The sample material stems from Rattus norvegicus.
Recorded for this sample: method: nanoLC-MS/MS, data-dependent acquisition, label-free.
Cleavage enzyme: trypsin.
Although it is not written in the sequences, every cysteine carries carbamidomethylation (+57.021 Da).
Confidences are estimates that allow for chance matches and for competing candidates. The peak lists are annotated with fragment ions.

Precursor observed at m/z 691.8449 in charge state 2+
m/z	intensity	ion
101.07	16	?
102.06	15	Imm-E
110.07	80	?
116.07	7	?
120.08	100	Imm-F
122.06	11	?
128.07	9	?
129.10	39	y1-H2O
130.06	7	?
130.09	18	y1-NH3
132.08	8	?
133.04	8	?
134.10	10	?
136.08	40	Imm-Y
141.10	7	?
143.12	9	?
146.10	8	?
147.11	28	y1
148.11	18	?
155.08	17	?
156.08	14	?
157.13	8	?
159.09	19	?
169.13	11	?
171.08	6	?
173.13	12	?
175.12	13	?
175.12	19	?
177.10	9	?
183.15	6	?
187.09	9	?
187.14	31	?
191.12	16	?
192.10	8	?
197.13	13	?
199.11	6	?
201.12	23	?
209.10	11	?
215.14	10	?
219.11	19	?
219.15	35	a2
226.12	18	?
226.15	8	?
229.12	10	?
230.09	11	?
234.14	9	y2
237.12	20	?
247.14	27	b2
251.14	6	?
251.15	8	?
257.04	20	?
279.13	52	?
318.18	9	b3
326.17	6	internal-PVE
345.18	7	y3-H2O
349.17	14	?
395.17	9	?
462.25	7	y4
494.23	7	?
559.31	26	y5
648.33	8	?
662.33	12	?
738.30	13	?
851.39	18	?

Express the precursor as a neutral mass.
A neutral mass of 1381.675 Da follows from (m/z − 1.00728) × 2.

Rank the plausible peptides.
VFALDYDPVESK (99%)

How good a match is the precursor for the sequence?
The calculated value is m/z 691.8456, and the resulting error is -0.9 ppm.

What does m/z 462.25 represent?
Identity of m/z 462.25: y4 - the last 4 residues (VESK), charge 1+.